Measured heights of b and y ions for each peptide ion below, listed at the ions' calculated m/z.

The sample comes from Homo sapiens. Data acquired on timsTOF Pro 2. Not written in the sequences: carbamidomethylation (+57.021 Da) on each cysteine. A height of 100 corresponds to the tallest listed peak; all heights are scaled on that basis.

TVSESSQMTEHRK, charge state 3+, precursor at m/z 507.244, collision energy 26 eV
288.155	53	b3
303.214	16	y2
440.273	100	y3
552.267	61	y9²⁺
569.315	57	y4
616.788	46	y10²⁺
660.304	82	y11²⁺
670.363	68	y5
709.838	7	y12²⁺
801.404	32	y6
929.462	33	y7
1016.494	21	y8
1103.526	24	y9

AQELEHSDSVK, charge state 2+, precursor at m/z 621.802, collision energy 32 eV
329.146	73	b3
333.213	35	y3
442.230	27	b4
448.240	21	y4
535.272	41	y5
672.331	80	y6
708.331	31	b6
795.363	25	b7
801.374	100	y7
910.390	10	b8
914.458	88	y8
997.422	34	b9
1043.500	59	y9
1096.491	30	b10
1171.559	37	y10

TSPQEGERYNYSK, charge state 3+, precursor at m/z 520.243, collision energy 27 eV
397.208	22	y3
508.743	27	y8²⁺
511.251	18	y4
573.265	18	y9²⁺
600.262	26	b6
637.294	32	y10²⁺
674.314	6	y5
685.820	100	y11²⁺
729.336	24	y12²⁺
830.416	15	y6
885.406	20	b8
959.458	15	y7
1016.480	6	y8
1145.522	6	y9
1273.581	8	y10